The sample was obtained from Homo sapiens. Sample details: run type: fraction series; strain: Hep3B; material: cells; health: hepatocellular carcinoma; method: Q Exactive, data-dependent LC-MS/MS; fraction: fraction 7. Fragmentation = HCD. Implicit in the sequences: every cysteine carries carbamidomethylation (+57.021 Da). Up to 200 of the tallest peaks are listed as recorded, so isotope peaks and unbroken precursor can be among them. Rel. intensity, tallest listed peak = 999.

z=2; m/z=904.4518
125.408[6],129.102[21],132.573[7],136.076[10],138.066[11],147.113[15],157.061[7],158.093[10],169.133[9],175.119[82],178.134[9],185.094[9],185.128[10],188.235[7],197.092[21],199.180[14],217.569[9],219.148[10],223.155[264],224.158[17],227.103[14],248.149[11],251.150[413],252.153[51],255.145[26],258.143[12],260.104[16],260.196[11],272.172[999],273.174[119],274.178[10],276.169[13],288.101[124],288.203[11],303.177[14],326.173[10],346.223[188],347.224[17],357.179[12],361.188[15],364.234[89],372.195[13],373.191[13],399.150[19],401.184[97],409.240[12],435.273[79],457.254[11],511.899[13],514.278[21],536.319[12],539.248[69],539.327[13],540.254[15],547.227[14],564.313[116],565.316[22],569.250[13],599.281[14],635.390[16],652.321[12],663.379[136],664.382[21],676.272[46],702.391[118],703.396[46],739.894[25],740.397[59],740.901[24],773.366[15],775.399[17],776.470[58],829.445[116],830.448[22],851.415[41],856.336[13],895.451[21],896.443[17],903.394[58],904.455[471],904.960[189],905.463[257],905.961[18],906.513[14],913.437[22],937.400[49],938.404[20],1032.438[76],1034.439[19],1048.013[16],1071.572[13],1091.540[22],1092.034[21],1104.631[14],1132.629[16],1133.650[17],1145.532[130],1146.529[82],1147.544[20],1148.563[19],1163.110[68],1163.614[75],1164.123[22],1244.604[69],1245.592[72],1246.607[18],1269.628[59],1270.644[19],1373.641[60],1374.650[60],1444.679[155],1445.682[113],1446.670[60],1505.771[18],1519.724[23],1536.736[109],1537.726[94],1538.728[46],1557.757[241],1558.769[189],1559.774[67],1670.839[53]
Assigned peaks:
ion	m/z
y1-17	158.09
y1	175.12
internal LA	185.13
a2	223.16
a2 M+1	224.16
b2	251.15
b2 M+1	252.15
y2-17	255.15
y2	272.17
y2 M+1	273.17
y2 M+2	274.18
b3-18	346.22
b3-18 M+1	347.22
internal IEN	357.18
b3	364.23
b4	435.27
a5	536.32
y4	547.23
b5	564.31
b5 M+1	565.32
a6	635.39
b6	663.38
b6 M+1	664.38
y5	676.27
b7	776.47
prec-18^2	895.45
prec^2	904.46
prec^2 M+1	904.96
prec^2 M+2	905.46
prec^2 M+3	905.96
y8	1032.44
b10	1132.63
y9	1145.53
y9 M+1	1146.53
y10	1244.60
y11	1373.64
y11 M+1	1374.65
y12	1444.68
y12 M+1	1445.68
b13-17	1519.72
b13	1536.74
y13	1557.76
y13 M+1	1558.77
y13 M+2	1559.77
y14	1670.84
Matches:
- HLLAEVIENLECDPR (confident)
Theoretical neutral mass: 1806.8934 Da; Cleavages seen: 11 of 14; Protein match: m7GpppX diphosphatase (DCPS, Q96C86); Observed mass: 1806.889 Da